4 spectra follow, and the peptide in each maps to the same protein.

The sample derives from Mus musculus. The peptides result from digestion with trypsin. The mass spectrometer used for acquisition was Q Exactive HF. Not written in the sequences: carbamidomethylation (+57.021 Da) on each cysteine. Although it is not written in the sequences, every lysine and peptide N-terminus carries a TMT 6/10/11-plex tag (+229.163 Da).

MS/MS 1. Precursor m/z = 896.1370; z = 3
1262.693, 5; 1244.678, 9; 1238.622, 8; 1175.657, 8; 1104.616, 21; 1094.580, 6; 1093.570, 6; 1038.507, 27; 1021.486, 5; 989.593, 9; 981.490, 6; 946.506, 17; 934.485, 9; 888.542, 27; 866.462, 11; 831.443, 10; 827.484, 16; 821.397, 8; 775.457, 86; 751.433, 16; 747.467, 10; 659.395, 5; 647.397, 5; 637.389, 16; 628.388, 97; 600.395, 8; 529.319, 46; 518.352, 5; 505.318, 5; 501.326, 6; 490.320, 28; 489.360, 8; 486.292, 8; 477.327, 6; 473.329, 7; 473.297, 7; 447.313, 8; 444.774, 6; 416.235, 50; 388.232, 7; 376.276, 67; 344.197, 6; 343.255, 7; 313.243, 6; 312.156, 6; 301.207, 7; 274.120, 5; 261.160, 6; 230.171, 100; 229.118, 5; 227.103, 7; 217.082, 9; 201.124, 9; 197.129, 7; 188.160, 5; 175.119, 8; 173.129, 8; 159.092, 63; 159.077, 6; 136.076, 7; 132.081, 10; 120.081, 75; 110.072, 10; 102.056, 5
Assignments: 376.28 y(1), 490.32 y(2), 637.39 y(3), 751.43 y(4), 866.46 y(5), 981.49 y(6), 1038.51 y(7), 1238.62 y(9), 301.21 b(1), 416.24 b(2), 529.32 b(3), 628.39 b(4), 775.46 b(5), 888.54 b(6), 989.59 b(7), 1104.62 b(8), 1175.66 b(9), 1262.69 b(10), 473.30 y(2)-NH3, 1021.49 y(7)-NH3, 1244.68 b(10)-H2O, 501.33 a(3), 600.40 a(4), 747.47 a(5), 159.08 AS internal, 173.13 SI-CO internal, 201.12 SI internal, 217.08 TD internal, 229.12 DI internal, 261.16 FL internal, 274.12 SW internal, 120.08 imm. F, 159.09 imm. W, 230.17 whole tag
Proposed sequence: ADIVFLTDASWSIGDDNFNK - high

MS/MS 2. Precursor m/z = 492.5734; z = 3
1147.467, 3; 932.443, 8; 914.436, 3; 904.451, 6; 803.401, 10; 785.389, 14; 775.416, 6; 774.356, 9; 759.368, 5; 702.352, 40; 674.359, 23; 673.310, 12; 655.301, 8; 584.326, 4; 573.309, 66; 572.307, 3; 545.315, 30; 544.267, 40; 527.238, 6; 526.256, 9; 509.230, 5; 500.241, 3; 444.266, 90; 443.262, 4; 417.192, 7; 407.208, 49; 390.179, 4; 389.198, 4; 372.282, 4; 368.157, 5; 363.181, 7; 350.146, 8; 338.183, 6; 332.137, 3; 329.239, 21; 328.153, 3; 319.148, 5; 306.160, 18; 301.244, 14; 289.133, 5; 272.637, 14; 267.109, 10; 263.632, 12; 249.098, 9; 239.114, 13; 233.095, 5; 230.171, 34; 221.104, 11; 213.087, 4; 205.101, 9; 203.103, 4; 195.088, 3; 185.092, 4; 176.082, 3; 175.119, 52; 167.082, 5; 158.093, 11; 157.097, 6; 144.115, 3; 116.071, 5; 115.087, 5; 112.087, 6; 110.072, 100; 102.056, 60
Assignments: 175.12 y(1), 306.16 y(2), 407.21 y(3), 544.27 y(4), 272.64 y(4)^2, 673.31 y(5), 774.36 y(6), 1147.47 y(9), 329.24 b(1), 444.27 b(2), 573.31 b(3), 702.35 b(4), 803.40 b(5), 932.44 b(6), 158.09 y(1)-NH3, 289.13 y(2)-NH3, 389.20 y(3)-H2O, 390.18 y(3)-NH3, 526.26 y(4)-H2O, 527.24 y(4)-NH3, 263.63 y(4)-H2O^2, 655.30 y(5)-H2O, 328.15 y(5)-H2O^2, 785.39 b(5)-H2O, 914.44 b(6)-H2O, 301.24 a(1), 545.32 a(3), 674.36 a(4), 904.45 a(6), 205.10 TM-CO internal, 221.10 HT-H2O internal, 233.10 TM internal, 239.11 HT internal, 249.10 EH-H2O internal, 267.11 EH internal, 350.15 TEH-H2O internal, 368.16 TEH internal, 102.06 imm. E, 110.07 imm. H, 112.09 imm. R-NH3, 230.17 whole tag
Proposed sequence: VDEETEHTMR - high

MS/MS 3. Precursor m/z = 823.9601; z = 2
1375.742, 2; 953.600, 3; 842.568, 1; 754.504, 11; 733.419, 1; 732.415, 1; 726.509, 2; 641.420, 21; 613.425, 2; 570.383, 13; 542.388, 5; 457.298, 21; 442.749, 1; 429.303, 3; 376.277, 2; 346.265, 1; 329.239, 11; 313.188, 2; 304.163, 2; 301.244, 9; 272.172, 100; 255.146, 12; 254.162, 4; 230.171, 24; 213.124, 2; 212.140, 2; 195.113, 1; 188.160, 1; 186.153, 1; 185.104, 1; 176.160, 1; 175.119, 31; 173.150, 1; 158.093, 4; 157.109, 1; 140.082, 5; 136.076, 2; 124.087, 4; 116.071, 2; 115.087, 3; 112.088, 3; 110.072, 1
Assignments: 175.12 y(1), 272.17 y(2), 329.24 b(1), 457.30 b(2), 570.38 b(3), 641.42 b(4), 754.50 b(5), 953.60 b(7), 1375.74 b(11), 157.11 y(1)-H2O, 158.09 y(1)-NH3, 254.16 y(2)-H2O, 255.15 y(2)-NH3, 301.24 a(1), 429.30 a(2), 542.39 a(3), 613.43 a(4), 726.51 a(5), 313.19 QIA internal, 112.09 imm. R-NH3, 136.08 imm. Y, 230.17 whole tag
Proposed sequence: VQIALAQYSGDPR - high

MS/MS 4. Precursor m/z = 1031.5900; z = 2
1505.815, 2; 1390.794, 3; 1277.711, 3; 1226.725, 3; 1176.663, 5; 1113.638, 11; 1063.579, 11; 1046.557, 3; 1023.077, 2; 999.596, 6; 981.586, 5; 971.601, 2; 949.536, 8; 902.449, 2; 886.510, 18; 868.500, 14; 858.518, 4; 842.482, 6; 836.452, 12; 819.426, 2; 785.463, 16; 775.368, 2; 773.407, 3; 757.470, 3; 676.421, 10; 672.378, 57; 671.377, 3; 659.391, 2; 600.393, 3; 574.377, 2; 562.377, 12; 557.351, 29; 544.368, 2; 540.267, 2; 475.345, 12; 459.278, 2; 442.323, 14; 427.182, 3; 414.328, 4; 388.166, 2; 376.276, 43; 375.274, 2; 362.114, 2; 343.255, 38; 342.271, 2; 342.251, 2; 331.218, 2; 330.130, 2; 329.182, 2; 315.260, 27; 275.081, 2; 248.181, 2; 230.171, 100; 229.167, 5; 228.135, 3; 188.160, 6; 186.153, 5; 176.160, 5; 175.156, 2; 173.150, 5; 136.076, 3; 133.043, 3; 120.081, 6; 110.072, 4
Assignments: 376.28 y(1), 475.35 y(2), 562.38 y(3), 676.42 y(4), 836.45 y(5), 949.54 y(6), 1063.58 y(7), 1176.66 y(8), 1277.71 y(9), 1390.79 y(10), 1505.82 y(11), 343.26 b(1), 442.32 b(2), 557.35 b(3), 672.38 b(4), 785.46 b(5), 886.51 b(6), 999.60 b(7), 1113.64 b(8), 1226.73 b(9), 544.37 y(3)-H2O, 659.39 y(4)-NH3, 819.43 y(5)-NH3, 1046.56 y(7)-NH3, 868.50 b(6)-H2O, 981.59 b(7)-H2O, 315.26 a(1), 414.33 a(2), 757.47 a(5), 858.52 a(6), 971.60 a(7), 1023.08 p-NH3^2, 228.14 IN internal, 275.08 CN internal, 329.18 TIN internal, 330.13 VDD internal, 362.11 CNS internal, 388.17 NLC internal, 133.04 imm. C(cam), 230.17 whole tag
Proposed sequence: IVDDLTINLCNSVK - high

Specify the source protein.
Collagen alpha-1(XII) chain (Col12a1, Q60847).